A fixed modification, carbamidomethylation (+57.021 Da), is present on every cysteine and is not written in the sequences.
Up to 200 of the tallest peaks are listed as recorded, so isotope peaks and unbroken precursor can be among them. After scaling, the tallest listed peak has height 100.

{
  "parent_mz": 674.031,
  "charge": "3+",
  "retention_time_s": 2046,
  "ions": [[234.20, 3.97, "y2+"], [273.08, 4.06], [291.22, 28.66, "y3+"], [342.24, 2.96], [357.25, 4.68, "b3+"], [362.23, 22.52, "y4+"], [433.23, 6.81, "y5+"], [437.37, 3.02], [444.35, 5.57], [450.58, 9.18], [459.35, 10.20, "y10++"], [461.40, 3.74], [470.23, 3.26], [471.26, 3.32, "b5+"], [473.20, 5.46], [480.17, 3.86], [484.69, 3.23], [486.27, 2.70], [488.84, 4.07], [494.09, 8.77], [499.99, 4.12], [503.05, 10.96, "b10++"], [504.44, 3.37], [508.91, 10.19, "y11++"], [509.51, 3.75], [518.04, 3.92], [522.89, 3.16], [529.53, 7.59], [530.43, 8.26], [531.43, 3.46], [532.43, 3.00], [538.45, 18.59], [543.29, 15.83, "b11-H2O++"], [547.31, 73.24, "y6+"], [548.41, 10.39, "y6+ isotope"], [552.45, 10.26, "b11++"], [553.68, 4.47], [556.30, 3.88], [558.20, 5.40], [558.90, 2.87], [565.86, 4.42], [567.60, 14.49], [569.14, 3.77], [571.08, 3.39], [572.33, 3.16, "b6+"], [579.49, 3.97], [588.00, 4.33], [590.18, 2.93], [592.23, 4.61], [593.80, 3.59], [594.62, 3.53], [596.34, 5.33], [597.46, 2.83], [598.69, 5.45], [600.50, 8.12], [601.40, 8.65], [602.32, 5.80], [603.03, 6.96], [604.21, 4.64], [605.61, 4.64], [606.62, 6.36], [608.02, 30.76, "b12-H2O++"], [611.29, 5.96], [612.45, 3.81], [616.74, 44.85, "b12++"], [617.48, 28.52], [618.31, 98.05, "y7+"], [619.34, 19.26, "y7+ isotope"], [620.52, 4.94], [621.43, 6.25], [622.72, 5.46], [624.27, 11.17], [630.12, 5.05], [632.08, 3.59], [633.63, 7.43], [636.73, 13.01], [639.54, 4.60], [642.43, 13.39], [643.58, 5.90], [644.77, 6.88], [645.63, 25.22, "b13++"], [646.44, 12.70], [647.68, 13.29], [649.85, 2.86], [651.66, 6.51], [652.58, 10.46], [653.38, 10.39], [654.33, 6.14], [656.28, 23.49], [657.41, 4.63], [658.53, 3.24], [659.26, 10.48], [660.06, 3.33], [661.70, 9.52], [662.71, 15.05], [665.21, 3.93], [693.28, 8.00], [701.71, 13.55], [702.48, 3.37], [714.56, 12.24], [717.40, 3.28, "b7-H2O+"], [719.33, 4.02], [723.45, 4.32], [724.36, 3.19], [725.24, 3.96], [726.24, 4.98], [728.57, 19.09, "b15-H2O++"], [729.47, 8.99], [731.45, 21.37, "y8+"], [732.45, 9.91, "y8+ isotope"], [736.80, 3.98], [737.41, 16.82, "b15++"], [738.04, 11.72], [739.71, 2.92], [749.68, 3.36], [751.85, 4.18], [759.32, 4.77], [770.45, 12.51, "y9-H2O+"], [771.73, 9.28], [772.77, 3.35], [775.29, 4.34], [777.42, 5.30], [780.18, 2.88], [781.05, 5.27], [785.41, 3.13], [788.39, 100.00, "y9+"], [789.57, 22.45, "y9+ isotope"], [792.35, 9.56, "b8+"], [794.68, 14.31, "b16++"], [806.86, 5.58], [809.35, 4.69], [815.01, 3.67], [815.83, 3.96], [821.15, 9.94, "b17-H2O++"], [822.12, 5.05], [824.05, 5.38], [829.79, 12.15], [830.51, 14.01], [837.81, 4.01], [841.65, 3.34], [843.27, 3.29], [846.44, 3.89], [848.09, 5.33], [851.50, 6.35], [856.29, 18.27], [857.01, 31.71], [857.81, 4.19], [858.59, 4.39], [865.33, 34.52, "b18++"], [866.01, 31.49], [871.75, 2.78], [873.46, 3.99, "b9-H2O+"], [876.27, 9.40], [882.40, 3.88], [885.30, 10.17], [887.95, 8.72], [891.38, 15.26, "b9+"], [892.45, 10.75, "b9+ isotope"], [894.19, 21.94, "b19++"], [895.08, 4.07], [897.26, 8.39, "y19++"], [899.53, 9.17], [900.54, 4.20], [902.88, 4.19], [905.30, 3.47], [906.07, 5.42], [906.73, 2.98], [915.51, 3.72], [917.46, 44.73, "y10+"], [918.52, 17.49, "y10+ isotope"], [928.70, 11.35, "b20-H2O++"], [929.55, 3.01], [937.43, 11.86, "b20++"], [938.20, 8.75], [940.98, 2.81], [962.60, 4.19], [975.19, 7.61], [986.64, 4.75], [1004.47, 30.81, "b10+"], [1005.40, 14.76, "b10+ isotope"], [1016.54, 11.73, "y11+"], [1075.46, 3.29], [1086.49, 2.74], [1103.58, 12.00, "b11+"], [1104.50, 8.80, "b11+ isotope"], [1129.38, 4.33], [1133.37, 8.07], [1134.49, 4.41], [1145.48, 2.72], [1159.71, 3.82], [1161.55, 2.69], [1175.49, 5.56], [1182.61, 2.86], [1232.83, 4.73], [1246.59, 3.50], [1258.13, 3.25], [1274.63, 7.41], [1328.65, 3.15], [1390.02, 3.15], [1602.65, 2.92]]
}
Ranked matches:
  VKEGGTYGVLVEGLANAAGSK 99%
PTMs: none
Calculated monoisotopic mass: 2019.0637 Da
Intensity explained: 49%
Cleavages seen: 17 of 20
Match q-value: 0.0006
Taxon: Trypanosoma brucei
Observed mass: 2019.071 Da

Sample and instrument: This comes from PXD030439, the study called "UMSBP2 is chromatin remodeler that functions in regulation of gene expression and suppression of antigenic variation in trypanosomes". Sample from Trypanosoma brucei. Sample conditions: material: cell lysate; treatment: affinity pull-down with TbUMSBP2 bait; extract: high-salt eluate, SDS-PAGE gel band, tryptic digest. Proteolytic enzyme: trypsin. The instrument was LTQ Orbitrap, and the fragmentation method was CID. The fragment scans are low resolution (about ±0.5 m/z).